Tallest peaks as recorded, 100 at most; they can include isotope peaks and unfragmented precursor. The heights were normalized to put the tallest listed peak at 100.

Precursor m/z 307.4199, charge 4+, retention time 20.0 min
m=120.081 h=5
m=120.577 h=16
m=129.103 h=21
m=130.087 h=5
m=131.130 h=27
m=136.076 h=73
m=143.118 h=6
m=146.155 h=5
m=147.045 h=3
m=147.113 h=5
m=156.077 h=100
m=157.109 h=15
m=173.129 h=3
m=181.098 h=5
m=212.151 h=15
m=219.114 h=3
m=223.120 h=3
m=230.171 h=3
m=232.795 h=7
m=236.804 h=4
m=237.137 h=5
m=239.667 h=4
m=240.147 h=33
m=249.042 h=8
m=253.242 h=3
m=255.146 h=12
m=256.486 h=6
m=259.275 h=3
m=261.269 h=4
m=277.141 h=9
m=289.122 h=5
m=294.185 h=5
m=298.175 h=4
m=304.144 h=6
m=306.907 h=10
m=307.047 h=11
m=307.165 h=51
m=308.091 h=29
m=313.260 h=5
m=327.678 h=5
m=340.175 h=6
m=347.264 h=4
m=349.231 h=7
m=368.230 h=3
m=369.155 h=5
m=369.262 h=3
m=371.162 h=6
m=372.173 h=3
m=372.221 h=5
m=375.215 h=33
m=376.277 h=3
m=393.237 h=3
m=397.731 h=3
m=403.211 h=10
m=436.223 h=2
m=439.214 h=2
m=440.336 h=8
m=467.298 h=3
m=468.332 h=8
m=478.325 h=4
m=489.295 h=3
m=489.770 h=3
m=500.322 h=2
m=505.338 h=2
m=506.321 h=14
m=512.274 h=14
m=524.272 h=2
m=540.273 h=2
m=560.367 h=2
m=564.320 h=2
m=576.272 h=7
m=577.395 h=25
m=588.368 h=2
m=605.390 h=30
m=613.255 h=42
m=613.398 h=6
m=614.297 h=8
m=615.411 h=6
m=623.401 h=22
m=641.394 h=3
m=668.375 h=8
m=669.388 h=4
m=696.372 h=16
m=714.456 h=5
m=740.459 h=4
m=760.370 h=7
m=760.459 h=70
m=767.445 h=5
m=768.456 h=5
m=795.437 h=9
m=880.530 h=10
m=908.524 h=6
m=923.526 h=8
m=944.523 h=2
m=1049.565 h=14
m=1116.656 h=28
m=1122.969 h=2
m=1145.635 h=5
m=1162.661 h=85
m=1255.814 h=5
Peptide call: RM[+15.9949]YHRVLVH
Confidence: 99%
Runners-up: -
Modified residues: oxidation on M2 | Monoisotopic mass: 1225.6502 Da | Taxon: Homo sapiens | Neutral mass: 1225.650 Da | Residues whose order the peaks leave open: R1-M2
Explained peaks: y1 156.077; y2 255.146; y3 368.230; y4 467.298; y5 623.401; y6 760.459; y7 923.526; b2 304.144; b5 760.370; y2-H2O 237.137; y6-NH3++ 372.221; b2-CH4SO 240.147; b3-CH4SO 403.211; b4-CH4SO 540.273; b5-CH4SO 696.372; b5-NH3++ 372.173; b6-CH4SO 795.437; b7-CH4SO 908.524; a3 439.214; internal-RVL 369.262; internal-HRV 393.237; internal-RVLV 468.332; internal-HRVL 506.321; Imm-Y 136.076

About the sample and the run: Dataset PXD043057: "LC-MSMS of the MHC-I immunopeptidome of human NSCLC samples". Sample from Homo sapiens. Frozen tumor tissue homogenized in CHAPS lysis buffer; MHC I complexes immunoprecipitated with W6/32 antibody beads, acid-eluted, peptides desalted on C18 stage tips; label-free nanoLC-MS/MS (C18, positive mode) on Q Exactive HF or Orbitrap Exploris 480. Sample details: material: lung tumor tissue; clinical group: non-small cell lung carcinoma; extract: MHC class I immunoprecipitation (W6/32), eluted peptides. No protease digestion was performed before the peptides were measured.